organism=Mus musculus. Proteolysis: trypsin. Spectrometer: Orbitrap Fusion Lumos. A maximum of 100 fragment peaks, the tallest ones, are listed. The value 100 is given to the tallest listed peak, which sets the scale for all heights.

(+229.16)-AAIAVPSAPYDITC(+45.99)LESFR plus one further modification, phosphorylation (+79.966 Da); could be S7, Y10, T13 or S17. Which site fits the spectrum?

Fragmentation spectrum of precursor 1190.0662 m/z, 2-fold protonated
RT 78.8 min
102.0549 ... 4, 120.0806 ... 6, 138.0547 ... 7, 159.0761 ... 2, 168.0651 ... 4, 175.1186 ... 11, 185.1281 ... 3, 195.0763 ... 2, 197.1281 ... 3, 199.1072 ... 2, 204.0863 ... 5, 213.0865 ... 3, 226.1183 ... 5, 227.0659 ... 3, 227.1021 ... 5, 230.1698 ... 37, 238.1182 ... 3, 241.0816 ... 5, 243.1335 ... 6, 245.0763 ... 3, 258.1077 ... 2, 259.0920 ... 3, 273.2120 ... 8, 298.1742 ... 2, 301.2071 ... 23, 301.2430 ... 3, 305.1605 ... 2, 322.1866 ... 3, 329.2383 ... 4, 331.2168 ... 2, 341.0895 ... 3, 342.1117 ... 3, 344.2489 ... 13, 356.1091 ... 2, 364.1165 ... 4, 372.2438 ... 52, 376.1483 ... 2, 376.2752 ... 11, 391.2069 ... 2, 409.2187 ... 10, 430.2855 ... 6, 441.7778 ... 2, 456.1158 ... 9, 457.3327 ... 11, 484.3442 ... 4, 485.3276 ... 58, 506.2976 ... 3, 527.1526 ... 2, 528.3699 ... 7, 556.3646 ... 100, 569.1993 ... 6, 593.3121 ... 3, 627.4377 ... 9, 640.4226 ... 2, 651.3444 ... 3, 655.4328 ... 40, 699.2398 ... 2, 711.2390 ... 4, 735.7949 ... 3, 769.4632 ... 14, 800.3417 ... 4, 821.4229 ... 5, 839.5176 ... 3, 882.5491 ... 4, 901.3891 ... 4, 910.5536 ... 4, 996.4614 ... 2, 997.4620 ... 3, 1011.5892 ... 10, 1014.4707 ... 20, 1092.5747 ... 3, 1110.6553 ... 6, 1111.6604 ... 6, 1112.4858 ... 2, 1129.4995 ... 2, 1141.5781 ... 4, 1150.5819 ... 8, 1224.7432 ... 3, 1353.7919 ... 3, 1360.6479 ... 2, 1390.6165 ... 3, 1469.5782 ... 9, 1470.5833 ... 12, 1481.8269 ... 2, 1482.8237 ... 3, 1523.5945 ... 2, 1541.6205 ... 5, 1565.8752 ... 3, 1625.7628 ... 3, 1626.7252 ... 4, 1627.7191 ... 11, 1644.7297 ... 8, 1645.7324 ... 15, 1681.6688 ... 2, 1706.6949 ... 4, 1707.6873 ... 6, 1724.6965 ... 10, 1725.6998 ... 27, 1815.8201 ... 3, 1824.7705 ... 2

With the modification on Y10 there is a fit to b7 at 839.5176, b8 at 910.5536 and y11 at 1469.5782; with it on S7 there is not. The ions y7 at 901.3891, y8 at 1014.4707 and y9 at 1129.4995 fit Y10 and not T13. Ion evidence (y3 at 409.2187, y6 at 800.3417 and y8 at 1014.4707) fits Y10, not S17. Localized to Y10: (+229.16)-AAIAVPSAPY(+79.97)DITC(+45.99)LESFR.

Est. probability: 0.99
Fragment ions: 556.3646 = b4; 485.3276 = b3; 372.2438 = b2; 655.4328 = b5; 230.1698 = cleaved tag; 301.2071 = b1; 1014.4707 = y8; 344.2489 = a2; 1470.5833 = y11 M+1; 457.3327 = a3; 175.1186 = y1; 1724.6965 = y14; 409.2187 = y3; 1469.5782 = y11; 456.1158 = internal-PY(+79.97)D; 627.4377 = a5; 273.2120 = a1; 528.3699 = a4; 120.0806 = imm(F); 1707.6873 = y14-NH3; 569.1993 = internal-PY(+79.97)DI; 243.1335 = internal-LE; 102.0549 = imm(E); 800.3417 = y6; 910.5536 = b8; 901.3891 = y7; 711.2390 = internal-PSAPY(+79.97)D; 1706.6949 = y14-H2O; 341.0895 = internal-PY(+79.97); 185.1281 = internal-AI; 651.3444 = y5; 839.5176 = b7; 322.1866 = y2; 197.1281 = internal-VP; 527.1526 = internal-APY(+79.97)D; 996.4614 = y8-H2O; 305.1605 = y2-NH3; 391.2069 = y3-H2O; 1129.4995 = y9; 1523.5945 = y12-NH3; 159.0761 = internal-SA